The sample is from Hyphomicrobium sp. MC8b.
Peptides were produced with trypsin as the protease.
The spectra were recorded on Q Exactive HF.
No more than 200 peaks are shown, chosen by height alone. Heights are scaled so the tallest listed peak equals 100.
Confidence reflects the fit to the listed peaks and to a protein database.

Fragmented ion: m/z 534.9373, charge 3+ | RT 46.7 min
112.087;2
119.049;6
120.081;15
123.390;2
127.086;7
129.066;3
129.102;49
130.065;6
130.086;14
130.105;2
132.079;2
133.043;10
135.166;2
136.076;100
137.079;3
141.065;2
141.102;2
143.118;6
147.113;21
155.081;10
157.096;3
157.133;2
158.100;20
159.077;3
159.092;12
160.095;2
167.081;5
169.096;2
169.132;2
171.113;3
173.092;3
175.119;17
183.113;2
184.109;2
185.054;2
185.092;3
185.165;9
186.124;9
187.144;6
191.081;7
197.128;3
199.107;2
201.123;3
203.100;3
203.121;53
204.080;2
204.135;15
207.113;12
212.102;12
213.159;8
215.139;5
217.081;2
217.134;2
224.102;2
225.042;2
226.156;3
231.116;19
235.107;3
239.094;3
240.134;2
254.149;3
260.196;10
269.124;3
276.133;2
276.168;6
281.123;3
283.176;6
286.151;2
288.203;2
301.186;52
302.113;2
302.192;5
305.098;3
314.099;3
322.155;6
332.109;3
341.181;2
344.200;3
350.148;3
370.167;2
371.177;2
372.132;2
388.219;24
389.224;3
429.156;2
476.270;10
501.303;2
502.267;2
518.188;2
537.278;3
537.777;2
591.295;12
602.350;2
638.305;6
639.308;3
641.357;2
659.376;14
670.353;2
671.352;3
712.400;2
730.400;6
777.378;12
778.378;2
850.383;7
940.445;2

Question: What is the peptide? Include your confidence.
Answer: MVLTGPNC(cam)AGTISPGK (prob. 99%)

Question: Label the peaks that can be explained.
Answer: 129.102 = y1-H2O, 130.086 = y1-NH3, 130.105 = y1-H2O+i, 133.043 = immonium C(cam), 147.113 = y1, 186.124 = y2-H2O, 203.121 = a2, 204.135 = y2, 231.116 = b2, 269.124 = GPN internal, 283.176 = y3-H2O, 301.186 = y3, 302.192 = y3+i, 344.200 = b3, 372.132 = PNC(cam) internal, 388.219 = y4, 389.224 = y4+i, 429.156 = GPNC(cam) internal, 501.303 = y5, 502.267 = b5, 602.350 = y6, 641.357 = y7-H2O, 659.376 = y7, 712.400 = y8-H2O